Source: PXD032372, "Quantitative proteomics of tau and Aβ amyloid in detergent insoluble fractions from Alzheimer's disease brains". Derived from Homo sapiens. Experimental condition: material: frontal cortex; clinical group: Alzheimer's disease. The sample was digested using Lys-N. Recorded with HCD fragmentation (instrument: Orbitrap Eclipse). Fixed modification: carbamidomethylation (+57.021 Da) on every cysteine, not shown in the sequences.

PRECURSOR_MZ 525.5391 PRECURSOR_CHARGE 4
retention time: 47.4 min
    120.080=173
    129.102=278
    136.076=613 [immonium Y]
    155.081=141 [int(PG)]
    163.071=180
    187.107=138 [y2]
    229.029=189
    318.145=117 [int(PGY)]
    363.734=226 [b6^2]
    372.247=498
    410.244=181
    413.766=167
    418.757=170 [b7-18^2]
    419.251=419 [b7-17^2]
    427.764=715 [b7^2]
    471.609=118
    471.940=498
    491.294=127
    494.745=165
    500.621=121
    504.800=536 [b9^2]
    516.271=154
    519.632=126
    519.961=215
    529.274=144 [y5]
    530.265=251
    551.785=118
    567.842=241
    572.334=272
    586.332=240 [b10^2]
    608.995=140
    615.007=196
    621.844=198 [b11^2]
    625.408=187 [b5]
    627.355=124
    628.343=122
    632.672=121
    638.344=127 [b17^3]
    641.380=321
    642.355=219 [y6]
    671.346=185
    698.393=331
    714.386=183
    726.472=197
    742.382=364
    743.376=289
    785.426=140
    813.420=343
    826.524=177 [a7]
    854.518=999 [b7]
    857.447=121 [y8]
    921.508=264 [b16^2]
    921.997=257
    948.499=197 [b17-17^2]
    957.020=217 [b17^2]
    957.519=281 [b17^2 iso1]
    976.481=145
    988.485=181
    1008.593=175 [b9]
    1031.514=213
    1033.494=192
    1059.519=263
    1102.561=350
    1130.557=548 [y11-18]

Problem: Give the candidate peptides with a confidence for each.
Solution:
#1 KVRIQTQPGYANTLRDAAP: 99%

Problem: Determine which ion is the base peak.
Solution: The peak at m/z 854.518 comes from b7, that is, the first 7 residues (KVRIQTQ), charge 1+.

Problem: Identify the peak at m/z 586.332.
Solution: The ion b10^2 accounts for m/z 586.332: the first 10 residues (KVRIQTQPGY), charge 2+.